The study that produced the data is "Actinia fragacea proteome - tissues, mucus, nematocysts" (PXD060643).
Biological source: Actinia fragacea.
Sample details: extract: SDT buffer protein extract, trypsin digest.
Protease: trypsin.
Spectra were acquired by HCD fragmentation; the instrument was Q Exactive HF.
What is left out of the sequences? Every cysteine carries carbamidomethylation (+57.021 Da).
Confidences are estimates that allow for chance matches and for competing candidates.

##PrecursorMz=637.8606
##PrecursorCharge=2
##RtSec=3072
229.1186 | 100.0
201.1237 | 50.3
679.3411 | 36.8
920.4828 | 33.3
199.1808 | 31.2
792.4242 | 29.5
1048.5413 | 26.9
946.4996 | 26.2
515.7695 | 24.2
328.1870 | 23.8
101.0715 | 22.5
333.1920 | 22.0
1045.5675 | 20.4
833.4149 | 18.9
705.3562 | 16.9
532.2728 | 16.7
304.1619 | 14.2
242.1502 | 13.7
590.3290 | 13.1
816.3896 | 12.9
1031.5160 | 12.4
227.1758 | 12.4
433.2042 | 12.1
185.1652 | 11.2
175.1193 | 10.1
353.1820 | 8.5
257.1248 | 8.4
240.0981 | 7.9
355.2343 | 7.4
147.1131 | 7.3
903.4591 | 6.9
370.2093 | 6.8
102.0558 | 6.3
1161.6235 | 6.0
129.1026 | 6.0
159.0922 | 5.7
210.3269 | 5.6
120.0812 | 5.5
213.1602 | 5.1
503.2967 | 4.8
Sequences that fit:
- ILQQLFVEER, 99%
Mods: none
Calculated monoisotopic mass: 1273.7030 Da
Backbone bonds with an ion: 9 of 9
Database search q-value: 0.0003
Precursor neutral mass: 1273.707 Da
Termini: one end was not made by the enzyme
Order not shown by the fragments: none
Peak identities: y1 (175.1193), y2 (304.1619), y3 (433.2042), y4 (532.2728), y5 (679.3411), y6 (792.4242), y7 (920.4828), y8 (1048.5413), y9 (1161.6235), b2 (227.1758), b3 (355.2343), y7-NH3 (903.4591), y8-NH3 (1031.5160), y8-H2O(2+) (515.7695), a2 (199.1808), internal-VE-CO (201.1237), internal-VE (229.1186), internal-LQ (242.1502), internal-QQ (257.1248), internal-LQQ (370.2093), imm(Q) (101.0715), imm(E) (102.0558), imm(F) (120.0812)